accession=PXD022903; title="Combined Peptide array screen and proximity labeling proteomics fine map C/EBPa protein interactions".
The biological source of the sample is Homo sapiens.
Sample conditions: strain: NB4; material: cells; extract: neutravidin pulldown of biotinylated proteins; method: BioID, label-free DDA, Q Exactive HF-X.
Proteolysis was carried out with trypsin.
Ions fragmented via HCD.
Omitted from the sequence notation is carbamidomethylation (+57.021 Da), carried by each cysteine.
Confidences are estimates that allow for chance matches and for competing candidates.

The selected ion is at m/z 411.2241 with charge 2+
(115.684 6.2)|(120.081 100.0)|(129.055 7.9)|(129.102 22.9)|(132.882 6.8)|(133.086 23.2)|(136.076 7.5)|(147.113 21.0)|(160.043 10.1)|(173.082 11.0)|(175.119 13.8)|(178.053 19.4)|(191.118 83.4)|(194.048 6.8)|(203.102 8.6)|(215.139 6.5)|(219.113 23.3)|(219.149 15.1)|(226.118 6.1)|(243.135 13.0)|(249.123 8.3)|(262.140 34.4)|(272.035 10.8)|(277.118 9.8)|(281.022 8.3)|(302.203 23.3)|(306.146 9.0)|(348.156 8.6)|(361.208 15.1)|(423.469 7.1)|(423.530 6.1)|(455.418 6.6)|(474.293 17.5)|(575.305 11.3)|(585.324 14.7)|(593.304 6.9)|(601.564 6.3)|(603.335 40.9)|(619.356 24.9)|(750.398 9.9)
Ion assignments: 120.08 = immonium F; 129.10 = y1-18; 147.11 = y1; 191.12 = a2; 215.14 = int(EL-28); 219.11 = b2; 243.14 = int(EL); 249.12 = int(FE-28); 262.14 = y2; 277.12 = int(FE); 348.16 = b3; 361.21 = y3; 474.29 = y4; 585.32 = y5-18; 603.34 = y5; 750.40 = y6
Match: AFELVDK (prob. 99%)
Chemical formula: C38H60N8O12; Monoisotopic mass: 820.4331 Da; Precursor mass error: +0.7 ppm; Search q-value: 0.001; From protein: Zinc finger protein 148 (ZNF148, Q9UQR1); Protein's organism: Homo sapiens; Peptide ends: one end was not made by the enzyme